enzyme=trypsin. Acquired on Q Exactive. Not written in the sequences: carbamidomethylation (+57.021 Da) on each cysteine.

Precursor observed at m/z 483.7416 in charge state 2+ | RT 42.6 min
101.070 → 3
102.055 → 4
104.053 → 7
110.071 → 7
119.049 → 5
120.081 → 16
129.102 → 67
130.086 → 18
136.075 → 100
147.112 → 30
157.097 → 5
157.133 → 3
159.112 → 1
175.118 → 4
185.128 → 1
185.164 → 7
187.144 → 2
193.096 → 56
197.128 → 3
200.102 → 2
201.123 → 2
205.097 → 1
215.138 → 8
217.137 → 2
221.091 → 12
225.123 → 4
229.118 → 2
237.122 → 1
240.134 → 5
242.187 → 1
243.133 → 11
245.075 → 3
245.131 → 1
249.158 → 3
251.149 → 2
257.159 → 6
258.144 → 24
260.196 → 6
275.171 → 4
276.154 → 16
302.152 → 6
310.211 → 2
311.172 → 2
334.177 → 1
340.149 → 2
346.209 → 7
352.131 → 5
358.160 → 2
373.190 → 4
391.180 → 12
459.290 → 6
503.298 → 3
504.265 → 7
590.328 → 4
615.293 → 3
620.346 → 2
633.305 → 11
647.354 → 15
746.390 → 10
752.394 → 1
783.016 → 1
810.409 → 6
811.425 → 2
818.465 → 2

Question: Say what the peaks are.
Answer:
* 147.112 = y1
* 276.154 = y2
* 391.180 = y3
* 504.265 = y4
* 633.305 = y5
* 746.390 = y6
* 221.091 = b2
* 334.177 = b3
* 129.102 = y1-H2O
* 130.086 = y1-NH3
* 258.144 = y2-H2O
* 615.293 = y5-H2O
* 193.096 = a2
* 201.123 = int. ID-CO
* 215.138 = int. LE-CO
* 225.123 = int. LE-H2O
* 229.118 = int. ID
* 243.133 = int. LE
* 245.075 = int. DE
* 340.149 = int. EID-H2O
* 358.160 = int. EID
* 102.055 = Imm-E
* 136.075 = Imm-Y

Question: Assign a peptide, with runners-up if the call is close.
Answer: GYLEIDEK (confidence 99%)
Likely interfering peptide: GVYGMLAQK, 2+, precursor 483.76. Ions: b2 157.097, y2 275.171, y3 346.209, y4 459.290, y5 590.328, y6 647.354, y7 810.409